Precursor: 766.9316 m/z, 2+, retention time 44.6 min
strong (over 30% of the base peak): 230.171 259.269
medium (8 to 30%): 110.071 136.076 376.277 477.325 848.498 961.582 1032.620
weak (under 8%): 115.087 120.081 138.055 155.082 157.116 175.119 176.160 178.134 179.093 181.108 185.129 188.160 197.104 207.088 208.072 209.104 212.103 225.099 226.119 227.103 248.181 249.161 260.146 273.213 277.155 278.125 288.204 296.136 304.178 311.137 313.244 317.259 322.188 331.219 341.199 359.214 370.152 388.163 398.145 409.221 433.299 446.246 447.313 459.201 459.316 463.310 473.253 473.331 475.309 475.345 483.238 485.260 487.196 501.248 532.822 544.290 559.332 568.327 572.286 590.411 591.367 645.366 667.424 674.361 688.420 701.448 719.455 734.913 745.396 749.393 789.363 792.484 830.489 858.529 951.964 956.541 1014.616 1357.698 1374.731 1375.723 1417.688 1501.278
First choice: LYSHAIEEITK[TMT6plex] (secure, 99%)
PTMs: a TMT 6/10/11-plex tag on K11; Molecular formula: C67[13C]4H114N15[15N]O21; Calculated monoisotopic mass: 1531.8449 Da; Share of listed intensity explained: 47%
Marked peaks:
  230.171 intact tag
  376.277 y1
  110.071 immonium H
  848.498 y5
  477.325 y2
  961.582 y6
  1032.620 y7
  136.076 immonium Y
  296.136 internal-SHA
  719.455 y4
  590.411 y3
  572.286 b5
  544.290 a5
  473.253 a4
  830.489 y5-18
  459.201 internal-YSHA
  501.248 b4
  249.161 a2
  388.163 internal-YSH
  278.125 internal-SHA-18
  409.221 internal-SHAI
  322.188 internal-HAI
  483.238 b4-18
  701.448 y4-18
  485.260 internal-IEEI
  277.155 b2
  370.152 internal-YSH-18
  459.316 y2-18
  1014.616 y7-18

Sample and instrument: The biological source of the sample is Bacillus subtilis PY79. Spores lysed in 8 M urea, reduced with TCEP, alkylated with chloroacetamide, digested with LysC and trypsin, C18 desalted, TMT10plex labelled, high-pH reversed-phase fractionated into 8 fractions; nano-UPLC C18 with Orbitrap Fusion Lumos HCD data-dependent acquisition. Sample conditions: strain: PY79; material: mature spores; extract: high pH reversed-phase peptide fraction; fraction: 2. Protease for the digest: trypsin.